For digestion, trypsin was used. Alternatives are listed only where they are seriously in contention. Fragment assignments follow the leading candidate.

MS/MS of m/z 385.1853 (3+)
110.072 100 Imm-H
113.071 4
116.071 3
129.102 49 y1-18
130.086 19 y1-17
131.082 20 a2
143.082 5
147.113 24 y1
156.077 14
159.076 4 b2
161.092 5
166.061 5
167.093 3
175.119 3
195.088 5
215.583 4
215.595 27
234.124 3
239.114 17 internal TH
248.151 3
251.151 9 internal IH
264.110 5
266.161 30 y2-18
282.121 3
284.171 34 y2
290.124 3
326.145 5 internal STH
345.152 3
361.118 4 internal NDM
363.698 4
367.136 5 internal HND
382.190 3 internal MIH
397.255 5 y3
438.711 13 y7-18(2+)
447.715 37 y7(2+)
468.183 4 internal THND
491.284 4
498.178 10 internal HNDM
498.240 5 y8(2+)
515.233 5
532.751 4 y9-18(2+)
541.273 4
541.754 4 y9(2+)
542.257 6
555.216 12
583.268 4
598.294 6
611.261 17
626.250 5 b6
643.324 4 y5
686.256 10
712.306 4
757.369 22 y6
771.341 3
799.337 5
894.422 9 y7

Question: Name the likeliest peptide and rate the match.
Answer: ASTHNDMIHK
How sure: 99%
Other candidates: nothing close

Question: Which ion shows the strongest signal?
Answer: The ion Imm-H gives the peak at m/z 110.072; it corresponds to the immonium ion of histidine.

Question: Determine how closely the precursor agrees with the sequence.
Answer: The error is -0.5 ppm relative to the theoretical m/z of 385.1855.

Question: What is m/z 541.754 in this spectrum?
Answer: The ion observed at m/z 541.754 is y9(2+). It represents the last 9 residues (STHNDMIHK), charge 2+.